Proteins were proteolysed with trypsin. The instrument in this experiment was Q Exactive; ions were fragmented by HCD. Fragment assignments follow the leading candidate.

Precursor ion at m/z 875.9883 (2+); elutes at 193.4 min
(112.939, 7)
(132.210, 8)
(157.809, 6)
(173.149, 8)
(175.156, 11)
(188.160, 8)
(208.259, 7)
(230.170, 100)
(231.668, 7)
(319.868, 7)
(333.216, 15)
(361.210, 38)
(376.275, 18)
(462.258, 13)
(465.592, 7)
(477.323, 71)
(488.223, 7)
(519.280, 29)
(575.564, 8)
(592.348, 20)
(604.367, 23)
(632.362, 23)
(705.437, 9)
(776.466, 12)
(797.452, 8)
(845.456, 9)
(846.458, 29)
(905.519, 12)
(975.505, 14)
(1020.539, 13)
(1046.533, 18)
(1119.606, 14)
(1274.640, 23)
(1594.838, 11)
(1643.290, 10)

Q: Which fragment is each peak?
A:
y1+ +K[+229.1629]	376.275
y2+ +T	477.323
y3+ +D	592.348
y4+ +I	705.437
y5+ +A	776.466
y6+ +E	905.519
y7+ +D	1020.539
y8+ +V	1119.606
b1+ +[+229.1629]-M	361.210
b2+ +T	462.258
b3+ +G	519.280
b4+ +L	632.362
b6+ +VD	846.458
b7+ +E	975.505
b8+ +A	1046.533
b10+ +ID	1274.640
a1+	333.216
a4+	604.367
whole tag	230.170

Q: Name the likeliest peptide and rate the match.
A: [+229.1629]-MTGLVDEAIDTK[+229.1629] (firm, 99%)

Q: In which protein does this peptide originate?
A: Vinculin (VCL, A0A5F9D1N8), residues 797 to 808.

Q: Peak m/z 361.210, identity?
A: Identity of m/z 361.210: b1+ - the first residue (M), charge 1+.